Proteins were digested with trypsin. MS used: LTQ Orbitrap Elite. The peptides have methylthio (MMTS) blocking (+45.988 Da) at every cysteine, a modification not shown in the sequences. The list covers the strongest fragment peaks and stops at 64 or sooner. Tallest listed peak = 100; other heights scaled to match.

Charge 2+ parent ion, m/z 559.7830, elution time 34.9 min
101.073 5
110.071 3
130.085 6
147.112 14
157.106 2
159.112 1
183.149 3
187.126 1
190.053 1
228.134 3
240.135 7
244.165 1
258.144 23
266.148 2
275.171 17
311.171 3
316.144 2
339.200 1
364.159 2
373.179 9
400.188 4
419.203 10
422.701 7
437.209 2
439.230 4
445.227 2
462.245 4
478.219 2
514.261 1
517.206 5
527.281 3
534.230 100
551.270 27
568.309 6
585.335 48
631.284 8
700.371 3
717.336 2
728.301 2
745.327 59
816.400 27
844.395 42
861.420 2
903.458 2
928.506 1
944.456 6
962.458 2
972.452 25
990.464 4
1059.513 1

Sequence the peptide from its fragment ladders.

The neutral mass of the precursor (m/z 559.7830, 2+) is 1117.551 Da.

y-ion series, C-terminus onward, starting at 19.018 (water plus a proton):
y1 147.112: +128.094 = K
y2 275.171: +128.059 = Q
y 585.335: +310.164 = a gap that this step does not resolve
y 962.458: +377.123 = a gap that this step does not resolve
Difference between MH+ and the last y ion: 156.10 = R

b series, reading in from the N-terminus, initial value a proton (1.007):
b 419.203: +418.196 = a gap that this step does not resolve
b 534.230: +115.027 = D
b 631.284: +97.054 = P
b 745.327: +114.043 = N
b 844.395: +99.068 = V
b 972.452: +128.057 = Q
From the last b ion to the whole peptide (MH+, less water): 128.10 = K

b 419.203 plus y 962.458 differs from the neutral mass plus two protons by 262.09 = a gap consistent with C(+45.99) + L/I, or D + F, or M + M

Combined: R<gap 262.09>DPNVQK. These steps give only the mass of each gap.

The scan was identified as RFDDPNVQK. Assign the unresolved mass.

262.09: FD, 262.095 by calculation
Calculated mass 1117.552 Da; observed 1117.551 Da.

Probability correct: 0.99
What each peak is:
ion	m/z
y1-NH3	130.085
y1	147.112
int. VQ	228.134
y2-NH3	258.144
y2	275.171
int. PNV	311.171
b5²⁺	316.144
b6-H2O²⁺	364.159
b3	419.203
b7²⁺	422.701
int. PNVQ	439.230
b8-NH3²⁺	478.219
b4-NH3	517.206
b4	534.230
precursor-NH3²⁺	551.270
y5-NH3	568.309
y5	585.335
b5	631.284
a6	717.336
b6-NH3	728.301
b6	745.327
a7	816.400
b7	844.395
a8	944.456
y8	962.458
b8	972.452